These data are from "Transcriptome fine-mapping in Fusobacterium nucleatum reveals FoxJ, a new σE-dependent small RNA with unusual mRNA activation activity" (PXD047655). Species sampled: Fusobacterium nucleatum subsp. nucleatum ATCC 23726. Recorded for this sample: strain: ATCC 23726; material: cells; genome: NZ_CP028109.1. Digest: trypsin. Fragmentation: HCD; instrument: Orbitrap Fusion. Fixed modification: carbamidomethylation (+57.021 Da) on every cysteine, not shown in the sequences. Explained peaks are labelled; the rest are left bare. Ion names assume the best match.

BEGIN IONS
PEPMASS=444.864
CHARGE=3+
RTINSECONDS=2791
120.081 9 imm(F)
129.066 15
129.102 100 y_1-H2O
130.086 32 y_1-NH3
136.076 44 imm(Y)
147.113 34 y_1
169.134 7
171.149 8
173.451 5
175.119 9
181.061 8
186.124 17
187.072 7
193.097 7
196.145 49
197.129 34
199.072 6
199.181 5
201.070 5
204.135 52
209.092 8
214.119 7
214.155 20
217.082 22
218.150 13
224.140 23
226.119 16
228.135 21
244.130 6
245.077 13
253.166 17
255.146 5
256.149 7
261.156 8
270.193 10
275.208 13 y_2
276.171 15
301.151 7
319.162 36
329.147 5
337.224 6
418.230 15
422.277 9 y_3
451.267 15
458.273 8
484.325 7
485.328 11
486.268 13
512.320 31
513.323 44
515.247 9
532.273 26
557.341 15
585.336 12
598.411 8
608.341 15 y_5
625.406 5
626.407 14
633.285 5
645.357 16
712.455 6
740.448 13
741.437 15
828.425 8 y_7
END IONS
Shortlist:
1) MDEEGYGEFKK, probability 99%
Modified residues: none; Molecular formula: C58H85N13O21S; Monoisotopic mass: 1331.5704 Da; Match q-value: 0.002; Taxon: Fusobacterium nucleatum; Precursor neutral mass: 1331.570 Da